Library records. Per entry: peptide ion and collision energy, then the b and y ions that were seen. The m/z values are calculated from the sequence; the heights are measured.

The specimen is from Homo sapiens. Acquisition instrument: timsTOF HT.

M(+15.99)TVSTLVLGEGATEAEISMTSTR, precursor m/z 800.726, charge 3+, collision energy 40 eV
249.090 54 b2
348.159 100 b3
363.199 52 y3
435.191 34 b4
464.246 39 y4
595.287 44 y5
613.290 38 y11++
649.323 36 b6
682.319 29 y6
748.391 23 b7
795.403 52 y7
861.475 31 b8
876.428 26 y17++
924.445 59 y8
995.483 32 y9
1047.539 35 b10
1124.525 23 y10
1175.598 29 b12
1225.573 24 y11
1276.645 17 b13
1296.610 23 y12
1353.631 34 y13
1482.674 32 y14
1539.696 28 y15

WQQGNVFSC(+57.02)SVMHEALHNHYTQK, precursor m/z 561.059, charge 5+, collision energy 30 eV
275.171 27 y2
315.145 44 b2
376.219 56 y3
395.696 43 y6++
443.204 45 b3
464.225 28 y7++
500.225 38 b4
520.767 30 y8++
539.282 44 y4
556.286 35 y9++
614.268 70 b5
620.807 48 y10++
676.341 70 y5
689.337 30 y11++
713.337 77 b6
754.857 100 y12++
781.337 25 b13++
790.384 65 y6
804.391 25 y13++
847.907 93 y14++
860.405 50 b7
927.443 41 y7
927.922 34 y15++
947.437 49 b8
971.438 58 y16++
1040.527 42 y8
1044.973 28 y17++
1111.564 22 y9
1151.528 12 y19++
1240.607 17 y10
1377.666 21 y11

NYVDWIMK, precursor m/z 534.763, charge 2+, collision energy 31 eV
278.114 20 b2
278.153 17 y2
377.182 16 b3
391.237 51 y3
492.209 11 b4
577.317 69 y4
678.288 9 b5
692.344 81 y5
791.372 34 b6
791.412 100 y6
922.413 14 b7
954.475 22 y7

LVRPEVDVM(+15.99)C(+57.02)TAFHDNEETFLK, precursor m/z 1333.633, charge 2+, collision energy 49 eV
407.265 100 y3
508.313 40 y4
595.356 57 b5
637.356 54 y5
809.452 60 b7
880.441 40 y7
995.468 39 y8
1132.527 49 y9
1387.671 58 b12

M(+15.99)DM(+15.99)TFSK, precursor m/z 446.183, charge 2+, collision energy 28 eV
234.145 54 y2
263.070 42 b2
381.213 41 y3
410.105 45 b3
482.261 100 y4
511.153 41 b4
629.296 21 y5
744.323 51 y6

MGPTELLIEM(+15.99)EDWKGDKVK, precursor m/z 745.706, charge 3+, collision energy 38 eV
286.122 18 b3
374.276 28 y3
387.170 59 b4
488.267 27 y8++
489.303 39 y4
516.212 24 b5
546.325 22 y5
626.306 50 y10++
629.296 23 b6
674.420 38 y6
690.827 26 y11++
742.380 13 b7
747.369 33 y12++
803.911 15 y13++
855.464 28 b8
860.453 34 y14++
860.499 18 y7
924.974 71 y15++
975.498 50 y16++
975.526 36 y8
1024.024 32 y17++
1045.003 21 b18++
1052.535 100 y18++
1104.568 31 y9
1251.604 23 y10
1380.646 14 y11
1606.815 18 y13

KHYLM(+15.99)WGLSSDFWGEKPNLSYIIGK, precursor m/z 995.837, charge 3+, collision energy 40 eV
204.134 33 y2
266.161 27 b2
317.218 26 y3
429.224 38 b3
430.302 38 y4
502.792 48 y9++
542.309 45 b4
566.840 73 y10++
593.366 47 y5
631.361 38 y11++
659.872 52 y12++
667.814 86 b11++
680.398 24 y6
689.344 18 b5
741.348 33 b12++
752.912 24 y13++
793.482 35 y7
826.446 71 y14++
834.387 23 b13++
862.898 26 b14++
875.423 32 b6
907.525 38 y8
927.419 20 b15++
927.475 28 y16++
932.445 39 b7
970.991 20 y17++
991.467 100 b16++
1004.578 93 y9
1027.533 32 y18++
1045.529 17 b8
1056.044 31 y19++
1132.561 30 b9
1132.672 30 y10
1149.084 43 y20++
1153.557 20 b19++
1197.073 43 b20++
1222.601 24 y21++
1261.715 25 y11
1278.604 43 b21++
1279.143 36 y22++
1318.737 23 y12
1334.620 32 b11
1335.146 19 b22++
1360.675 56 y23++
1391.688 72 b23++
1420.199 54 b24++
1481.688 35 b12

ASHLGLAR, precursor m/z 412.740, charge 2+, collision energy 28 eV
246.156 3 y2
296.135 13 b3
359.240 6 y3
409.219 2 b4
416.262 74 y4
466.241 4 b5
529.346 100 y5
579.325 2 b6
650.362 1 b7
666.405 15 y6
753.437 6 y7

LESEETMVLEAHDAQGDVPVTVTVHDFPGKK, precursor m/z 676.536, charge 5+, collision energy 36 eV
243.134 37 b2
332.229 20 y3
429.282 47 y4
459.209 28 b4
514.780 57 y9++
576.350 25 y5
588.251 58 b5
614.838 49 y11++
664.372 35 y12++
691.377 24 y6
712.898 45 y13++
820.339 35 b7
828.436 18 y7
848.457 100 y16++
870.891 24 b16++
919.408 42 b8
1028.552 25 y9
1126.523 31 b21++
1228.668 54 y11

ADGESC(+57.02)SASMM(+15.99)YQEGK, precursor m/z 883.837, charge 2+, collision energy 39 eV
244.093 57 b3
333.177 48 y3
373.135 44 b4
460.167 47 b5
461.235 48 y4
620.198 50 b6
624.299 39 y5
771.334 100 y6
778.267 44 b8
902.375 32 y7
989.407 58 y8
996.340 68 b10
1060.444 42 y9
1147.476 28 y10
1307.506 35 y11
1394.538 38 y12

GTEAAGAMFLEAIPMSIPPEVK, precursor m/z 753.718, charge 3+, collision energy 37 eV
288.119 24 b3
359.156 22 b4
472.277 23 y4
499.273 33 y9++
558.252 27 b7
569.329 100 y5
682.413 28 y6
689.292 19 b8
769.445 16 y7
836.361 15 b9
851.451 13 y15++
900.486 14 y8
949.445 12 b10
997.539 22 y9
1110.623 16 y10
1149.525 12 b12
1262.609 15 b13

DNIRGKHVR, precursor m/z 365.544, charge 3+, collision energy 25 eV
206.127 71 y3++
230.077 62 b2
274.187 42 y2
376.736 43 y6++
411.246 33 y3
433.278 100 y7++
490.299 49 y8++
499.262 52 b4
539.341 31 y4
556.284 81 b5
596.363 36 y5
684.379 32 b6

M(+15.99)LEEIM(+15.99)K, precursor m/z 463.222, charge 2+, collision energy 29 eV
261.127 15 b2
294.148 55 y2
390.169 31 b3
407.232 36 y3
519.212 40 b4
536.275 21 y4
632.296 19 b5
665.317 100 y5
778.401 26 y6
779.331 9 b6